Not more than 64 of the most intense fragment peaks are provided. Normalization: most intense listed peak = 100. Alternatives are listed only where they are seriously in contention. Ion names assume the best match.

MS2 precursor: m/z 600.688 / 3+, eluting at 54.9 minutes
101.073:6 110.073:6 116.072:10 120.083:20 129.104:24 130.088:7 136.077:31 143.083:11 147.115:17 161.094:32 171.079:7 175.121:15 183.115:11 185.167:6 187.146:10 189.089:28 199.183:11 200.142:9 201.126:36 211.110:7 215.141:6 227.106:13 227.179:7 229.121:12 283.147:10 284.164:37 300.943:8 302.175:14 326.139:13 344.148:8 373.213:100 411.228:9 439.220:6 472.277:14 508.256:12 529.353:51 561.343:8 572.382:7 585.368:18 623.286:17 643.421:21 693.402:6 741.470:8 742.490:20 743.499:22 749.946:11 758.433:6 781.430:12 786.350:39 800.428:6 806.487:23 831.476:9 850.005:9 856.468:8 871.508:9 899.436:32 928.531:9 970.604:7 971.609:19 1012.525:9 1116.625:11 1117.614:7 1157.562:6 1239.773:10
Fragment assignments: 147.12 -> y(1) | 373.21 -> y(3) | 585.37 -> y(5) | 693.40 -> y(12)++ | 749.95 -> y(13)++ | 806.49 -> y(14)++ | 850.01 -> y(15)++ | 189.09 -> b(2) | 302.18 -> b(3) | 831.48 -> b(7) | 1116.63 -> b(10) | 129.10 -> y(1)-H2O | 130.09 -> y(1)-NH3 | 171.08 -> b(2)-H2O | 284.16 -> b(3)-H2O | 161.09 -> a(2) | 136.08 -> immonium Y
Proposed peptide: TSLLRPYLDGVLVPEK
Posterior probability: 99%
PTMs: none
Monoisotopic mass: 1799.0193 Da
Backbone bonds with an ion: 9 of 15
Measured neutral mass: 1799.042 Da
Residues whose order the peaks leave open: R5-Y7, L8-G10, L12-V13, P14-E15
Looks chimeric with: EVDIVAAQLLK, 2+, precursor 599.86. Ions: 229.12 -> b(2) | 344.15 -> b(3) | 572.38 -> y(5) | 643.42 -> y(6) | 742.49 -> y(7) | 970.60 -> y(9)

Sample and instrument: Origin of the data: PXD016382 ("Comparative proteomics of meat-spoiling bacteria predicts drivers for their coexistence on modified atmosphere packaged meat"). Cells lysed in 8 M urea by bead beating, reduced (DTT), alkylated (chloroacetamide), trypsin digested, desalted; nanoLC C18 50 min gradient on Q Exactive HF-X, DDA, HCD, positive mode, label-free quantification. Experimental condition: material: bacterial cells; medium: meat simulation medium; time: exponential growth phase. Digestion enzyme: trypsin. Instrument: Q Exactive HF-X, HCD.